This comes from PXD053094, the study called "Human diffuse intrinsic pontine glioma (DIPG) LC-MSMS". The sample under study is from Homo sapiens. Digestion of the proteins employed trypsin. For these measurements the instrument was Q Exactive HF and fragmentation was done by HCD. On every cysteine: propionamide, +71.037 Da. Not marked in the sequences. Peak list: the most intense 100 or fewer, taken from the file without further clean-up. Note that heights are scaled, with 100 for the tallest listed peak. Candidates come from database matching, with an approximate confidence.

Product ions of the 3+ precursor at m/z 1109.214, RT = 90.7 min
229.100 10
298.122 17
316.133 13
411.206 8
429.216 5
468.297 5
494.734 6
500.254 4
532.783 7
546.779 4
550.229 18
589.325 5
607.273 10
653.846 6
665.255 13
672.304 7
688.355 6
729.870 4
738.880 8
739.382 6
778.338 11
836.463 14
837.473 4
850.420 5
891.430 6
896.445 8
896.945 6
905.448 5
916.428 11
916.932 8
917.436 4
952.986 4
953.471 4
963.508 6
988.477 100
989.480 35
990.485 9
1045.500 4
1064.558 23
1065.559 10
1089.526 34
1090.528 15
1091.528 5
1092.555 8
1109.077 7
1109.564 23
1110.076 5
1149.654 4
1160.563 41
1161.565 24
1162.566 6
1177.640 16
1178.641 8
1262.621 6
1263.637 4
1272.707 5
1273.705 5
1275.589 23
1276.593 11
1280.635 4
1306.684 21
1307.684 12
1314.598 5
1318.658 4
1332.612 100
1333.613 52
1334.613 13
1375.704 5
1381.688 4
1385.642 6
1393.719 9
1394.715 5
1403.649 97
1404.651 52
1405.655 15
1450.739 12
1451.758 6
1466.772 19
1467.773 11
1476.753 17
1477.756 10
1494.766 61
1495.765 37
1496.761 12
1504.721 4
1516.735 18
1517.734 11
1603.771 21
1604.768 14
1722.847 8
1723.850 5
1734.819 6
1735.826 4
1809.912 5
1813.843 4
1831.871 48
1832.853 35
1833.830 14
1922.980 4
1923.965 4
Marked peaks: 550.229: y4, 665.255: y5, 778.338: y6, 891.430: y7, 988.477: y8, 1089.526: y9, 1160.563: y10, 1275.589: y11, 1332.612: y12, 1403.649: y13, 1516.735: y14, 1603.771: y15, 1734.819: y16, 1831.871: y17, 916.428: y17^2, 468.297: b4, 836.463: b8, 1064.558: b10, 532.783: b10^2, 1177.640: b11, 589.325: b11^2, 1306.684: b12, 653.846: b12^2, 1393.719: b13, 1494.766: b14, 1722.847: b16, 905.448: b17^2, 1922.980: b18, 1314.598: y12-18, 1385.642: y13-18, 1813.843: y17-18, 1375.704: b13-18, 688.355: b13-18^2, 1476.753: b14-18, 738.880: b14-18^2, 896.445: b17-18^2, 952.986: b18-18^2, 953.471: b18-17^2, 1466.772: a14, 229.100: internal PM, 298.122: internal SPM-18, 316.133: internal SPM, 429.216: internal SPMI, 500.254: internal PMSIA, 739.382: b14-18^2 M+1, 837.473: b8 M+1, 896.945: b17-18^2 M+1, 916.932: y17^2 M+1, 917.436: y17^2 M+2, 989.480: y8 M+1, 990.485: y8 M+2, 1065.559: b10 M+1, 1090.528: y9 M+1, 1091.528: y9 M+2, 1161.565: y10 M+1, 1162.566: y10 M+2, 1178.641: b11 M+1, 1276.593: y11 M+1, 1307.684: b12 M+1, 1333.613: y12 M+1, 1334.613: y12 M+2, 1394.715: b13 M+1, 1404.651: y13 M+1, 1405.655: y13 M+2, 1467.773: a14 M+1, 1477.756: b14-18 M+1, 1495.765: b14 M+1, 1496.761: b14 M+2, 1517.734: y14 M+1, 1604.768: y15 M+1, 1723.850: b16 M+1, 1735.826: y16 M+1
Leading candidate: LTPRPSPSPMIESTPMSIAGDATPLLDEMDR
ID confidence: 99%
Theoretical neutral mass: 3324.6040 Da | Intensity explained: 86% | Bonds covered: 20 of 30 | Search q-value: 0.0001 | From protein: Transcription elongation factor SPT6 (SUPT6H, Q7KZ85) | Location: 1696-1726 | Species: Homo sapiens | Observed mass: 3324.620 Da | Residues the ladder does not order: L1-R4, P5-S8, P9-M10, E28-R31